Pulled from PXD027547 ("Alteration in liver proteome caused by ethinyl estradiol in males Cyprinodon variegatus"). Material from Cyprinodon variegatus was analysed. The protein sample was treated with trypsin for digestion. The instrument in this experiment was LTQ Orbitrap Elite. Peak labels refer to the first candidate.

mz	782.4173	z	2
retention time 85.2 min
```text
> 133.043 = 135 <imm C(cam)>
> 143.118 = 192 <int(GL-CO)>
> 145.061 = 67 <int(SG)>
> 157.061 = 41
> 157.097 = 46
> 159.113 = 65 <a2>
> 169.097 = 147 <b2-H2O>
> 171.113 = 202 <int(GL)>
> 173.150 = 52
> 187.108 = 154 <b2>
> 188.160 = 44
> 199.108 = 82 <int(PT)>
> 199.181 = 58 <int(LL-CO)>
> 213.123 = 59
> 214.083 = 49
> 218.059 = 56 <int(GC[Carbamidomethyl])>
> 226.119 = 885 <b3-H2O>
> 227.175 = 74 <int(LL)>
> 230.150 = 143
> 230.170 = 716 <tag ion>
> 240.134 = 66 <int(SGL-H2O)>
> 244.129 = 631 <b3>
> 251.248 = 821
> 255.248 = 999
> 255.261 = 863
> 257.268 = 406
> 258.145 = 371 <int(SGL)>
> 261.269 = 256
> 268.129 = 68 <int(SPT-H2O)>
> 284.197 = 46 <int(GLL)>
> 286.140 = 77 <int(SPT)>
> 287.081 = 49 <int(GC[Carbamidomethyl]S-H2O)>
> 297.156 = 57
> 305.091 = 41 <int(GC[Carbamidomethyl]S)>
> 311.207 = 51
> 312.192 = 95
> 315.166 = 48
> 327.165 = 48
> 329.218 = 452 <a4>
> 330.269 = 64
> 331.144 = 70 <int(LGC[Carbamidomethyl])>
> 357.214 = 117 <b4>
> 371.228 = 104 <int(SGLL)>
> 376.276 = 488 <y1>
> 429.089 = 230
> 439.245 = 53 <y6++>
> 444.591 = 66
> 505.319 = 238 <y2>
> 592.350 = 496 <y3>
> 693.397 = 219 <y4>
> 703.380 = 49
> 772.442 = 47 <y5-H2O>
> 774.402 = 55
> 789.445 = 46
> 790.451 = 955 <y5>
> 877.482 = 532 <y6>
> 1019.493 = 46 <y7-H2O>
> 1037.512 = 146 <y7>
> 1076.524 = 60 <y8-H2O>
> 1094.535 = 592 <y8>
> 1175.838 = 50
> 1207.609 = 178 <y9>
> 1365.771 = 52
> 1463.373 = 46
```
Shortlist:
1. VSGLLGC[Carbamidomethyl]SPTSEK[TMT6plex] (confidence 99%)
PTMs: carbamidomethylation on C7 and a TMT 6/10/11-plex tag on K13 | Chemical formula: C63[13C]4H115N16[15N]O23S | Calculated mass: 1562.8177 Da | Precursor mass error: +1.5 ppm | Matched intensity: 65% | Protein match: Kynureninase (KYNU, A0A3Q2EKS6) | Measured neutral mass: 1562.820 Da | Stretches of unproven order: V1-S2